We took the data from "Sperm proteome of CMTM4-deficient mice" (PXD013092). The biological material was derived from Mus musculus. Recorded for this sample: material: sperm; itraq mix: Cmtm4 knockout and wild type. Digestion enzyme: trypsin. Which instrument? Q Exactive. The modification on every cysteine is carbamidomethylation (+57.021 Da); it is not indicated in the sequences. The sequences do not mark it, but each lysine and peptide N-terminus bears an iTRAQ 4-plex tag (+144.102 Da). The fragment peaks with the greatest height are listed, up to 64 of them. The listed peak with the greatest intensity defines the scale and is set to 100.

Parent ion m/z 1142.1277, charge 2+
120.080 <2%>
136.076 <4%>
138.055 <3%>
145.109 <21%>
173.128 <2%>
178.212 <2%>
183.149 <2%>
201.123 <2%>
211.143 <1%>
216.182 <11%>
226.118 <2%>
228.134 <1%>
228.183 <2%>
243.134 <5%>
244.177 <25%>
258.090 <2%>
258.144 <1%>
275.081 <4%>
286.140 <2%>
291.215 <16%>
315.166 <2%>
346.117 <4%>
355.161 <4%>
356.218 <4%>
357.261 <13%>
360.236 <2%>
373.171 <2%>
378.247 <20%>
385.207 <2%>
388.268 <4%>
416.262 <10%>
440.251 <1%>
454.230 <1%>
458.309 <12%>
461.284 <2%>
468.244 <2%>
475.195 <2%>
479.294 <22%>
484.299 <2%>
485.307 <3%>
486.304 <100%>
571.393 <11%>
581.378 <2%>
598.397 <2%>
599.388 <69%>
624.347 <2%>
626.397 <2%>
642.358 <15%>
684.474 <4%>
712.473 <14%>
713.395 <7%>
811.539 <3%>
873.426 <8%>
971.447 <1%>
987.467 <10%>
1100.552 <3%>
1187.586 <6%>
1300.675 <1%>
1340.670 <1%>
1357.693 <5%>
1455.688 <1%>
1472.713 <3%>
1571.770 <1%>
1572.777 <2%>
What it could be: {"VLELIVN[Deamidated]GISINCAYTSK": "99%"}
Modifications: deamidation on N7; Molecular formula: C96[13C]6H171N23[15N]2O31S; Share of listed intensity explained: 90%; Bonds covered: 17 of 17; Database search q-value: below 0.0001; Species: Mus musculus; Order not shown by the fragments: none
Peak identities: b3 (486.304) | b4 (599.388) | b1 (244.177) | y3 (479.294) | intact tag (145.109) | y2 (378.247) | y1 (291.215) | y4 (642.358) | b5 (712.473) | b2 (357.261) | a3 (458.309) | a1 (216.182) | a4 (571.393) | y7 (987.467) | y6 (873.426) | y5 (713.395) | y9 (1187.586) | y11 (1357.693) | internal LE (243.134) | internal NCA (346.117) | a5 (684.474) | internal LEL (356.218) | internal NC (275.081) | immonium Y (136.076) | y12 (1472.713) | y8 (1100.552) | b6 (811.539) | y4-18 (624.347) | internal SIN (315.166) | y2-18 (360.236) | internal IVN[Deamidated]G (385.207) | b4-18 (581.378) | y3-18 (461.284) | internal SINC (475.195) | internal IS-28 (173.128) | internal IS (201.123) | internal N[Deamidated]GI (286.140) | internal N[Deamidated]GIS (373.171) | internal IN (228.134) | y10 (1300.675) | y11-17 (1340.670) | y12-17 (1455.688) | internal GIS (258.144)